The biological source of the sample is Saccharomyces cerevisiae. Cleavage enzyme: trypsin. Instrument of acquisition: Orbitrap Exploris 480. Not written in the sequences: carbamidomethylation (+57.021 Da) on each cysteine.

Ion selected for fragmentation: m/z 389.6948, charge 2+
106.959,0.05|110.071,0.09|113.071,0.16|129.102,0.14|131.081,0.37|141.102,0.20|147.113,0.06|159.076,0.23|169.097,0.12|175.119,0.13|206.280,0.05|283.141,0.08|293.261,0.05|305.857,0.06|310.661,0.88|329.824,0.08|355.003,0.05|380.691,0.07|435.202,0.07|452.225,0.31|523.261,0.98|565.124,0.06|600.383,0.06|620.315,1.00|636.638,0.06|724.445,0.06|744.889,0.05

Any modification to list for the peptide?
No, none to report.

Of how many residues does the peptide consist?
A total of 7 residues.

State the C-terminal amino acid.
Arginine, i.e. R.

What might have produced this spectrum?
GTPANYR (0.95)

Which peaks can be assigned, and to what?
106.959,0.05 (unknown)|110.071,0.09 (unknown)|113.071,0.16 (unknown)|129.102,0.14 (unknown)|131.081,0.37 (a(2))|141.102,0.20 (int(PA-CO))|147.113,0.06 (unknown)|159.076,0.23 (b(2))|169.097,0.12 (int(PA))|175.119,0.13 (y(1))|206.280,0.05 (unknown)|283.141,0.08 (int(PAN))|293.261,0.05 (unknown)|305.857,0.06 (unknown)|310.661,0.88 (y(5)²⁺)|329.824,0.08 (unknown)|355.003,0.05 (unknown)|380.691,0.07 (prec-H2O²⁺)|435.202,0.07 (y(3)-NH3)|452.225,0.31 (y(3))|523.261,0.98 (y(4))|565.124,0.06 (unknown)|600.383,0.06 (unknown)|620.315,1.00 (y(5))|636.638,0.06 (unknown)|724.445,0.06 (unknown)|744.889,0.05 (unknown)

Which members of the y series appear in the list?
y1, y3, y4 and y5.

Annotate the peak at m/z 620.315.
m/z 620.315 is y(5): the last 5 residues (PANYR), charge 1+.

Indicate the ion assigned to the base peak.
m/z 620.315 is identified as y(5), representing the last 5 residues (PANYR), charge 1+.